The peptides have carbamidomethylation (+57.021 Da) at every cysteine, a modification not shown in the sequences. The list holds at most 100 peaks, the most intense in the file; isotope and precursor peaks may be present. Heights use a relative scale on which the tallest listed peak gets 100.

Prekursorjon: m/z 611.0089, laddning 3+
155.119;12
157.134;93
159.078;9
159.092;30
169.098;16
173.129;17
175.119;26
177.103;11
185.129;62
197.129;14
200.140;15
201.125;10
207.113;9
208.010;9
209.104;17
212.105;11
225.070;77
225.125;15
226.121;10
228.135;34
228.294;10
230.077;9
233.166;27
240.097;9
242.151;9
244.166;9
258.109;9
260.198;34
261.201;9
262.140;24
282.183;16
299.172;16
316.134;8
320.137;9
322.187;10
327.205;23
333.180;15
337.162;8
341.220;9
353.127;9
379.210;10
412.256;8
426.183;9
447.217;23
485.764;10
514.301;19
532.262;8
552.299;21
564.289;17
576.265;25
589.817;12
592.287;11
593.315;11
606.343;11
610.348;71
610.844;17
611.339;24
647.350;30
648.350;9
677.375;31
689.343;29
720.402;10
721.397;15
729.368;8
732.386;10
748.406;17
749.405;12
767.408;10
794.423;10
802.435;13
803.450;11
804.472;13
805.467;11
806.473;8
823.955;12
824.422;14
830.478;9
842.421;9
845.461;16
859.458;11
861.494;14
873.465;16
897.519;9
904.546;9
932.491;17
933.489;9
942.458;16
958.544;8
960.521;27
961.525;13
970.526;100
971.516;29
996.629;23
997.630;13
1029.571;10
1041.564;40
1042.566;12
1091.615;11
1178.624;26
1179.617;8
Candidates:
* LALNLQHAPALLENADK [99%]
PTMs: none | Formula: C81H135N23O25 | Mass error: +2.7 ppm | Matched intensity: 36% | Backbone bonds with an ion: 14 of 16 | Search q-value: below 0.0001 | Protein match: MYND-type domain-containing protein (101744038, A0A8R1WK10) | Position in protein: 177-193 | Species: Bombyx mori
Peak labels: a2 (157.134) | b2 (185.129) | y2 (262.140) | internal PAL (282.183) | internal ALN (299.172) | y3 (333.180) | internal QHA (337.162) | internal LNL (341.220) | internal LQH (379.210) | b4 (412.256) | y4 (447.217) | y9^2 (485.764) | y5 (576.265) | y11^2 (589.817) | y6 (689.343) | y14^2 (767.408) | y7 (802.435) | y15^2 (823.955) | y16^2 (859.458) | b8 (861.494) | y8 (873.465) | b9 (958.544) | y9 (970.526) | b10 (1029.571) | y10 (1041.564) | y10 iso1 (1042.566) | y11 (1178.624) | y11 iso1 (1179.617)

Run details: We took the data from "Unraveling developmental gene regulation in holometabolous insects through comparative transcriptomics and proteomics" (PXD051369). Sample from Bombyx mori. Sample details: material: whole animal; time: pupa, day 3 post-pupation; stage: pupa. Digestion enzyme: trypsin. Run on Orbitrap Exploris 480, fragmented with HCD.